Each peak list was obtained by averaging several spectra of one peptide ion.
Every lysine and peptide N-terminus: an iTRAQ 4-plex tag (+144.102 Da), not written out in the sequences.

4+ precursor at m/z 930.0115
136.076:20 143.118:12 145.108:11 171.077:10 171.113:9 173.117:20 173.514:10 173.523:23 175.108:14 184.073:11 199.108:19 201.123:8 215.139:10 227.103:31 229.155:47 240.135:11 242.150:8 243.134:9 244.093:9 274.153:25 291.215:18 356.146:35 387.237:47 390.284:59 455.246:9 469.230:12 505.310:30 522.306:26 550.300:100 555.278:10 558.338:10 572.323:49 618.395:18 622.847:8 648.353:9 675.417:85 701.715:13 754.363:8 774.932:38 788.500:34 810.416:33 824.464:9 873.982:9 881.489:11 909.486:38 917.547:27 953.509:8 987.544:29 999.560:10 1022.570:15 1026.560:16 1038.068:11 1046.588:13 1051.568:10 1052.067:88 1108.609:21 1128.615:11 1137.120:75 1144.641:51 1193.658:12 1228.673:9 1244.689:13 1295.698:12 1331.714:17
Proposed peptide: EIYPYVIQELRPTLNELGISTPEELGLDKV 0.99
Modified residues: only the fixed ones
Elemental formula: C164[13C]6H274N38[15N]2O52
Calculated mass: 3716.0168 Da
Interpreted peaks: y2 (390.284), y3 (505.310), y4 (618.395), y5 (675.417), y6 (788.500), y7 (917.547), y8 (1046.588), y9 2+ (572.323), y10 (1244.689), y10 2+ (622.847), y11 (1331.714), b1 (274.153), b2 (387.237), b3 (550.300), b5 (810.416), b6 (909.486), b7 (1022.570), b11 2+ (774.932), b13 2+ (873.982), b15 2+ (987.544), b16 2+ (1052.067), b17 2+ (1108.609), b18 2+ (1137.120), b19 2+ (1193.658), b18-NH3 2+ (1128.615), b20-NH3 2+ (1228.673), a3 (522.306), a6 (881.489), internal LG-CO (143.118), internal LG (171.113), internal PT (199.108), internal IS (201.123), internal TL (215.139), internal PE (227.103), internal IQ (242.150), internal EL (243.134), internal NE (244.093), internal PEE (356.146), internal PEEL (469.230), internal PTLNE (555.278), internal GLDK (558.338), imm. Y (136.076), cleaved tag (145.108)

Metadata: The sample was prepared from Plasmodium falciparum. Fragmented by HCD.